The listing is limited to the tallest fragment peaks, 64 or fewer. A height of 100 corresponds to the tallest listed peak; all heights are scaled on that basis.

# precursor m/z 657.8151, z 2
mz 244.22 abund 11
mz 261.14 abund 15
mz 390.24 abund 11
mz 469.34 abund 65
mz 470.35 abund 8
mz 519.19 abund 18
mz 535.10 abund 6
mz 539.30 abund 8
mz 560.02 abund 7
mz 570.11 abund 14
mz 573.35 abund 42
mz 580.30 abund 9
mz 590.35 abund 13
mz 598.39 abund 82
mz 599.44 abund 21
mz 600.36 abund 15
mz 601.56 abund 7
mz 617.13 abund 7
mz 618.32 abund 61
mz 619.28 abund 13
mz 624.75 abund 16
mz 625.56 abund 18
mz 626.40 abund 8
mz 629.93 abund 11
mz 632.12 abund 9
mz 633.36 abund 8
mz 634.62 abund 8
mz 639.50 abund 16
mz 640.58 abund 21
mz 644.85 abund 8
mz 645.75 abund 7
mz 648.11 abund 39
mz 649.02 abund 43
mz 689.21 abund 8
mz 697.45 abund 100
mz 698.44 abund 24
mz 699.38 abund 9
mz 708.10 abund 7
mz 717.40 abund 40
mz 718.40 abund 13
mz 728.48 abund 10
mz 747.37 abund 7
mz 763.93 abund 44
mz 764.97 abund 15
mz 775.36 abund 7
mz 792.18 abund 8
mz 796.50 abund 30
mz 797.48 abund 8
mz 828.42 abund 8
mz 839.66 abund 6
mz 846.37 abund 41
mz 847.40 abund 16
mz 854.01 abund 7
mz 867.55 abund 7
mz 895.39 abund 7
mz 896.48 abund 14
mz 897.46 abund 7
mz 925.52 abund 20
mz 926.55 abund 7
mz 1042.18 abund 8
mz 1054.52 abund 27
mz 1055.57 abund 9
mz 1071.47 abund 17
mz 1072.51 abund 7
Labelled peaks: y2 at 244.22; y4 at 469.34; y5 at 598.39; y6 at 697.45; y7 at 796.50; y8 at 925.52; b2 at 261.14; b3 at 390.24; b4 at 519.19; b5 at 618.32; b6 at 717.40; b7 at 846.37; b9 at 1071.47; b7-18 at 828.42; y9 or b9-17 at 1054.52; p-18^2 at 649.02; y4 M+1 at 470.35; y5 M+1 at 599.44; b5 M+1 at 619.28; y6 M+1 at 698.44; b6 M+1 at 718.40; y7 M+1 at 797.48; b7 M+1 at 847.40; y8 M+1 at 926.55; b9 M+1 at 1072.51
Assignment: MEEEVVEPQPK (near certain)
Share of listed intensity explained: 60%; Cleavages seen: 7 of 10; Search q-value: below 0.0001; Observed mass: 1313.616 Da

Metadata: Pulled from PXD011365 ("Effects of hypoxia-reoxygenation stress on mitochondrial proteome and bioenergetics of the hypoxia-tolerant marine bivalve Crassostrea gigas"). The sample was prepared from Magallana gigas. The protease used was trypsin. Fragment masses are of low resolution, good to about 0.5 m/z.